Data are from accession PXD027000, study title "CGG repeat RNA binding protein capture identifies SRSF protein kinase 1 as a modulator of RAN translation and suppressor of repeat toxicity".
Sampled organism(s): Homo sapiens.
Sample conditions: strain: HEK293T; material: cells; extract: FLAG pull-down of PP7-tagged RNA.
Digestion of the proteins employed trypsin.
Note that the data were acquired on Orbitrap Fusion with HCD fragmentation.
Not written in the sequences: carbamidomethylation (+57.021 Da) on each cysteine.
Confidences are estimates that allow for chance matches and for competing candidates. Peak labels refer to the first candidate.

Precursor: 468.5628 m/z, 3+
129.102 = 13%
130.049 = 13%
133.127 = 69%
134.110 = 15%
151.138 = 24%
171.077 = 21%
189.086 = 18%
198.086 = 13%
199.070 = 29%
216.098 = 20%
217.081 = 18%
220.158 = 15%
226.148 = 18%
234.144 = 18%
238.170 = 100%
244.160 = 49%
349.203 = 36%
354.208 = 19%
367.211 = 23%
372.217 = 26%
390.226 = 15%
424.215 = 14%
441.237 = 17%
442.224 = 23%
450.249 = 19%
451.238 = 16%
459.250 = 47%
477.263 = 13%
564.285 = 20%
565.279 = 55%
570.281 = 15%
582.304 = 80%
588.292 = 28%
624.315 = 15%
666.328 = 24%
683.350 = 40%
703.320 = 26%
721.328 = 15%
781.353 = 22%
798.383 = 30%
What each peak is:
  151.14 y1+
  238.17 y2+
  367.21 y3+
  582.30 y5+
  683.35 y6+
  798.38 y7+
  390.23 b3+
  477.26 b4+
  721.33 b6+
  133.13 y1-H2O+
  134.11 y1-NH3+
  220.16 y2-H2O+
  349.20 y3-H2O+
  450.25 y4-H2O+
  451.24 y4-NH3+
  564.29 y5-H2O+
  565.28 y5-NH3+
  666.33 y6-NH3+
  781.35 y7-NH3+
  244.16 b2-H2O+
  372.22 b3-H2O+
  459.25 b4-H2O+
  588.29 b5-H2O+
  703.32 b6-H2O+
  189.09 SE-CO internal
  198.09 QS-H2O internal
  199.07 SE-H2O internal
  216.10 QS internal
  217.08 SE internal
Peptide: EK[+4.0251]QSEDTNTESK[+4.0251] (firm, 99%)
Modifications: a SILAC label on K2 and a SILAC label on K12
Intensity explained: 83%
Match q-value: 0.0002
Source protein: Luc7-like protein 3 (LUC7L3, O95232)
Species: Homo sapiens
Stretches of unproven order: E1-Q3, N8-T9